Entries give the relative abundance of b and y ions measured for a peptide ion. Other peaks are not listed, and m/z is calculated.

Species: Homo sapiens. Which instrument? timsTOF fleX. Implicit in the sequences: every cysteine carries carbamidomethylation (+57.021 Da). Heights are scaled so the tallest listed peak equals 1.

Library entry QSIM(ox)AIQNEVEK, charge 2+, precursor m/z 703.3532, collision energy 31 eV
{476.217, 1.00} = b4
{504.266, 0.15} = y4
{547.254, 0.33} = b5
{618.309, 0.62} = y5
{746.368, 0.68} = y6
{859.452, 0.99} = y7
{930.489, 0.23} = y8
{1077.525, 0.55} = y9
{1190.609, 0.47} = y10
{1277.641, 0.44} = y11

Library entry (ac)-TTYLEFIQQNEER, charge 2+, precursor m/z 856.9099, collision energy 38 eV
{245.113, 0.11} = b2
{408.177, 0.32} = b3
{433.204, 0.39} = y3
{521.261, 0.38} = b4
{547.247, 0.13} = y4
{650.303, 0.30} = b5
{675.306, 0.41} = y5
{797.372, 0.47} = b6
{803.364, 1.00} = y6
{910.456, 0.22} = b7
{916.448, 0.32} = y7
{1063.517, 0.67} = y8
{1166.573, 0.29} = b9
{1192.559, 0.39} = y9
{1305.643, 0.38} = y10

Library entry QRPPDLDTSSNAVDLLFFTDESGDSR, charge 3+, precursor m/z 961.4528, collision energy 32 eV
{434.199, 0.76} = y4
{650.274, 0.53} = y6
{691.339, 0.66} = b13++
{748.852, 0.38} = b14++
{765.301, 0.48} = y7
{805.394, 0.68} = b15++
{861.936, 0.12} = b16++
{866.349, 0.13} = y8
{935.471, 0.69} = b17++
{1009.005, 0.27} = b18++
{1013.417, 0.77} = y9
{1097.522, 1.00} = b10
{1160.485, 0.46} = y10
{1211.565, 0.51} = b11

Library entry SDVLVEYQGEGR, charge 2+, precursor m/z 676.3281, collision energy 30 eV
{302.135, 0.22} = b3
{361.183, 0.29} = y3
{415.219, 1.00} = b4
{418.204, 0.52} = y4
{514.287, 0.24} = b5
{546.263, 0.23} = y5
{643.330, 0.20} = b6
{709.326, 0.44} = y6
{806.393, 0.36} = b7
{838.369, 0.68} = y7
{934.452, 0.35} = b8
{937.437, 0.42} = y8
{1050.521, 0.32} = y9
{1120.516, 0.22} = b10